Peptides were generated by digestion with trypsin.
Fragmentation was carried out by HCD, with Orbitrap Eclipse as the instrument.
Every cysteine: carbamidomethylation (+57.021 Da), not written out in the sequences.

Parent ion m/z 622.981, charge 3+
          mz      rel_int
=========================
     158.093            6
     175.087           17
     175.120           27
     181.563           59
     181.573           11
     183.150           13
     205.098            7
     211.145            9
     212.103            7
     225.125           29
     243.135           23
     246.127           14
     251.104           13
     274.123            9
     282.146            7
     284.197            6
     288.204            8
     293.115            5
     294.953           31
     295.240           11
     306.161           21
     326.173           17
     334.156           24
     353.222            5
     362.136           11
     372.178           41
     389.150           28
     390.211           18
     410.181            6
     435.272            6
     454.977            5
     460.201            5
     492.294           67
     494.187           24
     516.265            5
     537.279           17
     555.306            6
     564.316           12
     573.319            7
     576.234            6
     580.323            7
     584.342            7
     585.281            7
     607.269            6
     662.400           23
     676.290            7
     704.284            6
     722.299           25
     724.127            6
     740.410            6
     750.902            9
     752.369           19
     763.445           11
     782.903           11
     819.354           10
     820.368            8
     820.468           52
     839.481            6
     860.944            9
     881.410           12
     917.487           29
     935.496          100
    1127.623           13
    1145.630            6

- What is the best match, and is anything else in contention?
  1. FWCLDPIDGTK[Acetyl]GFLR (0.99)

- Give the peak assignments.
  {"y8": 935.496, "y4": 492.294, "y7": 820.468, "y8-H2O": 917.487, "internal-CLD": 389.150, "y1": 175.120, "b5": 722.299, "b2": 334.156, "b3": 494.187, "y5": 662.400, "a2": 306.161, "internal-LDP": 326.173, "internal-CL-CO": 246.127, "internal-PI-CO": 183.150, "y10-H2O": 1127.623, "y10-H2O 2+": 564.316, "y6": 763.445, "b6": 819.354, "internal-CL": 274.123, "internal-PI": 211.145, "y2": 288.204, "y10 2+": 573.319, "internal-GF": 205.098, "y10": 1145.630, "b4": 607.269, "y3": 435.272, "y1-NH3": 158.093, "b5-H2O": 704.284, "internal-WCL": 460.201}

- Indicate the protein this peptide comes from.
  3'(2'),5'-bisphosphate nucleotidase (MET22, P32179), residues 138 to 152.

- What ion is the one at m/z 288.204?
  That peak, m/z 288.204, is y2: the last 2 residues (LR), charge 1+.

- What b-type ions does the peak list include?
  b2, b3, b4, b5 and b6.